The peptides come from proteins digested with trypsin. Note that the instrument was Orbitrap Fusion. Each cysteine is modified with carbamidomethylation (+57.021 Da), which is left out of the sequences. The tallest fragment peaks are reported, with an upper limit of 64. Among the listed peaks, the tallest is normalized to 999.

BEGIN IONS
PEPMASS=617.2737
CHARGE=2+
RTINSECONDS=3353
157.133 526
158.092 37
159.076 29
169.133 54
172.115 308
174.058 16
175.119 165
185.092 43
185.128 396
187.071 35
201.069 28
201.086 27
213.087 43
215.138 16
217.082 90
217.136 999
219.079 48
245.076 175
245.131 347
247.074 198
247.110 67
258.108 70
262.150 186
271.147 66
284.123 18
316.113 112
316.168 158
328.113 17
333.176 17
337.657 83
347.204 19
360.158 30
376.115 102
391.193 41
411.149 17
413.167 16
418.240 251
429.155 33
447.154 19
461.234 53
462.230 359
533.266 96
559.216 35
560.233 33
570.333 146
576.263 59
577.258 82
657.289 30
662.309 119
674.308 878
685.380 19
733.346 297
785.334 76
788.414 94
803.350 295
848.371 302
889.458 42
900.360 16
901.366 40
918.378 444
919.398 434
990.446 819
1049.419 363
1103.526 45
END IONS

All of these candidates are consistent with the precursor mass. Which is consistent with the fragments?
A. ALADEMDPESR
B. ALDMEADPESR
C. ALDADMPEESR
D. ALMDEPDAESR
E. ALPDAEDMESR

Option: D; peptide: ALMDEPDAESR. Tally of matched b and y ions: 5 for A, 9 for B, 5 for C, 14 for D and 5 for E.

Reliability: firm
Peaks accounted for: {"a2": 157.133, "y1-NH3": 158.092, "int(DA-CO)": 159.076, "y1": 175.119, "int(PD-CO)": 185.092, "b2": 185.128, "int(DA)": 187.071, "int(AE)": 201.086, "int(PD)": 213.087, "int(ES)": 217.082, "int(MD-CO)": 219.079, "int(DE)": 245.076, "int(MD)": 247.074, "y2": 262.150, "int(PDA)": 284.123, "int(DAE)": 316.113, "b3": 316.168, "y6 2+": 337.657, "int(LMD)": 360.158, "int(MDE)": 376.115, "y3": 391.193, "int(EPDA)": 413.167, "y4": 462.230, "b5": 560.233, "y5": 577.258, "b6": 657.289, "y6": 674.308, "y7-H2O": 785.334, "y7": 803.350, "y8-H2O": 900.360, "y8": 918.378, "y9": 1049.419}
Probably mixed in: MIAADAEDAATR (2+, m/z 617.79): b2 245.131, y3 347.204, y4 418.240, y5 533.266, y6 662.309, y7 733.346, y8 848.371, y10 990.446, y11 1103.526